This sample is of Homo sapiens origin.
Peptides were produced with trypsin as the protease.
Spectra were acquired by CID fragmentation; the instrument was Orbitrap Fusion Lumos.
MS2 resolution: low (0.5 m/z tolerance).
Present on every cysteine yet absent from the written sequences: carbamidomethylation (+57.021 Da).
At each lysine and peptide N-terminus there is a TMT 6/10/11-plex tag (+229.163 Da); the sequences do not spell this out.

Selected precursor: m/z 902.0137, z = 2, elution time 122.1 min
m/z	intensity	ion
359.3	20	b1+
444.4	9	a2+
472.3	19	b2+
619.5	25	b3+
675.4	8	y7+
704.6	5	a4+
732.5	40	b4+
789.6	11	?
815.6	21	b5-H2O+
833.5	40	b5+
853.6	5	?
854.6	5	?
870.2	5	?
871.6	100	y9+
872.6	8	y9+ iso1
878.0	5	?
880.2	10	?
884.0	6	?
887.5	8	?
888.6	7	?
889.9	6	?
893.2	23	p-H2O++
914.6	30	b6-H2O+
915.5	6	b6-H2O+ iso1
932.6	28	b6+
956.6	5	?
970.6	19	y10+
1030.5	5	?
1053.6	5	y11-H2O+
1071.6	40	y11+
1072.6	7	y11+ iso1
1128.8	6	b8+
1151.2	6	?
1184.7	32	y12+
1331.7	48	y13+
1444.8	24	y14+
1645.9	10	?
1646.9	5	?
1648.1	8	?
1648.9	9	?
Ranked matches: {"EIFLTVPVGGGESLR": "high, 99%"}
Molecular formula: C79[13C]4H136N19[15N]O24; Intensity explained: 83%; Bonds covered: 7 of 14; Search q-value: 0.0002; Species: Homo sapiens; Precursor neutral mass: 1802.013 Da; Stretches of unproven order: P7-V8, G9-R15